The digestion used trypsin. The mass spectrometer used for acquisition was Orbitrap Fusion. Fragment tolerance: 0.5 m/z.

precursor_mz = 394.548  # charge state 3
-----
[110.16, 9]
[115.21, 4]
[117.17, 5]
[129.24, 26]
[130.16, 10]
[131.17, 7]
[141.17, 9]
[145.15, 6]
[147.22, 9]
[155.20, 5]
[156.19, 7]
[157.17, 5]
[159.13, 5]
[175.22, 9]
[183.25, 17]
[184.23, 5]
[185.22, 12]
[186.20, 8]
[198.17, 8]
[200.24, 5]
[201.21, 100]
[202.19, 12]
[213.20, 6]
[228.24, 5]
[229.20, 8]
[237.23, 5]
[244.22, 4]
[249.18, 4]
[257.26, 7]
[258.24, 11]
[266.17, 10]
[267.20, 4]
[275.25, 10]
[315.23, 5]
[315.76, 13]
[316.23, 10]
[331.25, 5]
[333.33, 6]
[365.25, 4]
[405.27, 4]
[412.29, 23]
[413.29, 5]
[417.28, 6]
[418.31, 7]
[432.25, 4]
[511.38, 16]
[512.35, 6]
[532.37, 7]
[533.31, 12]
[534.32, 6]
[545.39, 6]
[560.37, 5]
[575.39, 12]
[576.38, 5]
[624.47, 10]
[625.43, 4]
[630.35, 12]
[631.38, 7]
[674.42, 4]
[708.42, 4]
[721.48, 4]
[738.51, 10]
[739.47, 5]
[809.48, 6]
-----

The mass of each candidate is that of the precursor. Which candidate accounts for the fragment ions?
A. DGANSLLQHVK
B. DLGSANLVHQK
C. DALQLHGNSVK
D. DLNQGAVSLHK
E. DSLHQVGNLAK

The answer is B, DLGSANLVHQK.

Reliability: 99%
Explained peaks: 110.16: immonium H, 147.22: y1, 201.21: a2, 229.20: b2, 257.26: y2-H2O, 258.24: a3 or y2-NH3, 275.25: y2, 405.27: y7^2, 412.29: y3, 413.29: y3 isotope, 511.38: y4, 512.35: y4 isotope, 624.47: y5, 625.43: y5 isotope, 738.51: y6, 739.47: y6 isotope, 809.48: y7